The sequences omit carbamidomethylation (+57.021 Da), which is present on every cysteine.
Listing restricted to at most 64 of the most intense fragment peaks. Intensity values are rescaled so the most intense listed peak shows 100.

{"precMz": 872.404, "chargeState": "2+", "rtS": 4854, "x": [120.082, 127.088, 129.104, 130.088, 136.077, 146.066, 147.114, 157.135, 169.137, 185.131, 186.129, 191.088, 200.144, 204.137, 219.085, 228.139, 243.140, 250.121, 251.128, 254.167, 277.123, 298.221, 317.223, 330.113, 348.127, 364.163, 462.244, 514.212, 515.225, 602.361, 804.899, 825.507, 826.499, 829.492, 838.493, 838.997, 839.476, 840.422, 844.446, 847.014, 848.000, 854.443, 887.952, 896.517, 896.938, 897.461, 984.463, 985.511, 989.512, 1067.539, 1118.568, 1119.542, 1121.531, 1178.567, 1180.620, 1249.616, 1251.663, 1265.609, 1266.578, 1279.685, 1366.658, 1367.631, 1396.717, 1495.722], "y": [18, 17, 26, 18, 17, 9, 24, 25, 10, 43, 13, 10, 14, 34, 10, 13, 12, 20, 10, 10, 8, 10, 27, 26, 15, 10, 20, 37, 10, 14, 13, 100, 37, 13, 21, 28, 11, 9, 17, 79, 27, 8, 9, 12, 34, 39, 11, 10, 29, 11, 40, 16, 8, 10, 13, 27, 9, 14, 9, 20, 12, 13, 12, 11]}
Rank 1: MSEFMECNLNELVK [99%]
Mods: only the fixed ones | Molecular formula: C73H118N18O25S3 | Calculated monoisotopic mass: 1742.7678 Da | Cleavages seen: 8 of 13 | From protein: Proteasome subunit alpha type-1 (PSMA1, P25786) | Taxon: Homo sapiens | Neutral mass: 1742.793 Da | Cleavage: one end was not made by the enzyme | Order not shown by the fragments: M1-S2, N8-L9, N10-V13
Assignments: y9 1118.568 | y8 989.512 | y10 1249.616 | b3-H2O 330.113 | y1-H2O 129.104 | y1 147.114 | imm. F 120.082 | y1-NH3 130.088 | b3 348.127 | y5 602.361 | y7 829.492 | b2 219.085 | a2 191.088

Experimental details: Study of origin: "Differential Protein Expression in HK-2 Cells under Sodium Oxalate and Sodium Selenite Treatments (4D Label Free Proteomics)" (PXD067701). Origin (species): Homo sapiens. The proteins were cleaved with trypsin. Fragmentation by HCD; spectra measured on Q Exactive.